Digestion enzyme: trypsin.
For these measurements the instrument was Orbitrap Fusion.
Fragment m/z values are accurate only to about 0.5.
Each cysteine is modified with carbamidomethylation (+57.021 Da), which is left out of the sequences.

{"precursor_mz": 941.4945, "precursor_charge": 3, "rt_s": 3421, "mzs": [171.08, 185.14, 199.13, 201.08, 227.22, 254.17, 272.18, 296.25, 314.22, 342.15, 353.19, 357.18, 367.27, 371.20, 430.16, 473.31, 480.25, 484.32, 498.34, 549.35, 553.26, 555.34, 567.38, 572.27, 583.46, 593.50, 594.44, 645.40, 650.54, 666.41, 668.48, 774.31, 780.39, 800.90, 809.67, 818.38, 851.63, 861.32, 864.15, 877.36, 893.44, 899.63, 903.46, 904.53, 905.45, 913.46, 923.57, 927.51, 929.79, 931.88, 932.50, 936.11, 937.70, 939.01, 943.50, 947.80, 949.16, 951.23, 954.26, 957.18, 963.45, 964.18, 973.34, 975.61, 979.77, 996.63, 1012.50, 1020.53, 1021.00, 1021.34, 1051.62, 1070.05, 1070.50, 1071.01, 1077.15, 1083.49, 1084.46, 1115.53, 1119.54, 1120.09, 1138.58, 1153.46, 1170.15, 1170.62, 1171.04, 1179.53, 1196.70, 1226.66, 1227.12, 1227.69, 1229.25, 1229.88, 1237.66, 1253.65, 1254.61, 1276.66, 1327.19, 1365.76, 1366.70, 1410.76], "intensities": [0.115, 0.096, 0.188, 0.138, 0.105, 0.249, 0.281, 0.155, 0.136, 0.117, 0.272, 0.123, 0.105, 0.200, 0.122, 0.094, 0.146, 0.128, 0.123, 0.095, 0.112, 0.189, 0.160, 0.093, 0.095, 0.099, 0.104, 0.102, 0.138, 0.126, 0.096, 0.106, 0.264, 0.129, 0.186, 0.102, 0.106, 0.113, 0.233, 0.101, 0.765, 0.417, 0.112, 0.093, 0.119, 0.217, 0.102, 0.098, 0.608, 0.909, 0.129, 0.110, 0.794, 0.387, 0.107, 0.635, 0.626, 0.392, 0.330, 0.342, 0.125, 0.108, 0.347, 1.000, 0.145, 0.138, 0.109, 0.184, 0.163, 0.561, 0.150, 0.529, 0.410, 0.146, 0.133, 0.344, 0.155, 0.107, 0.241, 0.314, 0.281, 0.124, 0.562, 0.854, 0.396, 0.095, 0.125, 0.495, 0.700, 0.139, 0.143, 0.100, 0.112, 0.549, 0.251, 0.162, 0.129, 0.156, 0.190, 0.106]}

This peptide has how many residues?
Peptide length = 28 residues.

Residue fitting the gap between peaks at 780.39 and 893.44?
Here the gap is 113.05, a match for leucine or isoleucine (L/I) with its residue mass of 113.08.

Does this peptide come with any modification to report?
No, none to report.

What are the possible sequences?
- VATVITVVDDSEVEKVSSAIADAAFTGK, probability 0.99

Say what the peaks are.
[(171.08, "b2"), (254.17, "b3-H2O"), (272.18, "b3"), (353.19, "b4-H2O"), (371.20, "b4"), (484.32, "b5"), (567.38, "b6-H2O"), (594.44, "y6"), (666.41, "b7-H2O"), (780.39, "y8"), (818.38, "y24+++"), (893.44, "y9"), (905.45, "y18++"), (929.79, "b18++"), (963.45, "y19++"), (1020.53, "y20++"), (1051.62, "y11"), (1070.05, "y21++"), (1119.54, "y22++"), (1138.58, "y12"), (1170.15, "y23++"), (1227.12, "y24++"), (1237.66, "y13"), (1276.66, "y25++"), (1365.76, "y14")]

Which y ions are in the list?
y6, y8, y9, y11, y12, y13, y14, y18, y19, y20, y21, y22, y23, y24 and y25.

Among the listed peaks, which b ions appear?
b2, b3, b4, b5 and b18.